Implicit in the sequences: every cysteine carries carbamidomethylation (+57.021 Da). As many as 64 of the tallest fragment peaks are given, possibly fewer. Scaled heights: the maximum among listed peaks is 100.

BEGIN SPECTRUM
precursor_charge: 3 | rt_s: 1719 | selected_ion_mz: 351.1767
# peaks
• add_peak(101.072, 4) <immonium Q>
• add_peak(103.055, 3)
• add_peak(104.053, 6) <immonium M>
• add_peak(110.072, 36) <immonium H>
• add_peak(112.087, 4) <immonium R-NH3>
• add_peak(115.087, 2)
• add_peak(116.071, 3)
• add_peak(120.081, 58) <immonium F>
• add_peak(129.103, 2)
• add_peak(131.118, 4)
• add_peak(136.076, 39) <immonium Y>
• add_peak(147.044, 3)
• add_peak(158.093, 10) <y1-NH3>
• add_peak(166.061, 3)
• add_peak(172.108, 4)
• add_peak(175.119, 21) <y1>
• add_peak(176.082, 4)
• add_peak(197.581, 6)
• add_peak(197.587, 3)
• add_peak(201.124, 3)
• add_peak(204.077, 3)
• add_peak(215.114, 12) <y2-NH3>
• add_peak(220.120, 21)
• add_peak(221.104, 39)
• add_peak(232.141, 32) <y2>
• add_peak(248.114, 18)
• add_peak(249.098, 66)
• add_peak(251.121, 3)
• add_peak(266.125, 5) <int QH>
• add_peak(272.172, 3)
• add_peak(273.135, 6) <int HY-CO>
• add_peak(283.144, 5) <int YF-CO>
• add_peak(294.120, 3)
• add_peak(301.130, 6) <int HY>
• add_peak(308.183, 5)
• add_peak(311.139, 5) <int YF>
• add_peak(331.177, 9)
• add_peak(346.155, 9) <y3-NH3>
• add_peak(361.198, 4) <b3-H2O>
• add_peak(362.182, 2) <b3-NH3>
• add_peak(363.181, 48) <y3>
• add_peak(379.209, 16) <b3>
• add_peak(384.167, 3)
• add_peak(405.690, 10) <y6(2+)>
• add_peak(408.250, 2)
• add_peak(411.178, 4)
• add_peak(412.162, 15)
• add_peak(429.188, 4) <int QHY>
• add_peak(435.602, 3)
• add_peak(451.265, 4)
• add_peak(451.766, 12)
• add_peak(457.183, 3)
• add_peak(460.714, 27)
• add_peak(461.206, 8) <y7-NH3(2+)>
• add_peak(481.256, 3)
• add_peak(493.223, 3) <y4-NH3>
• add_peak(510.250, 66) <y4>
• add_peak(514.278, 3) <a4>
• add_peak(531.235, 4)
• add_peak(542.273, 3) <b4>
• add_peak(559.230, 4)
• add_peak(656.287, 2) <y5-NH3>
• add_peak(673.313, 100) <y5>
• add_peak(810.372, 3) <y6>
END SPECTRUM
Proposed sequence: LQHYFMGR
Conf.: near certain
PTMs: none
Chemical formula: C48H70N14O11S
Theoretical neutral mass: 1050.5069 Da
Precursor error: +1.3 ppm
Backbone bonds with an ion: 6 of 7
Source protein: IQ calmodulin-binding motif-containing protein 1 (IQCB1, Q15051)
Protein positions: 490-497
Order taken from the database: L1-Q2

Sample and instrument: Taxon: Homo sapiens. Recorded for this sample: strain: HEK293; material: cells; fraction: 03. Proteins were cut into peptides with trypsin. The experiment used HCD for fragmentation.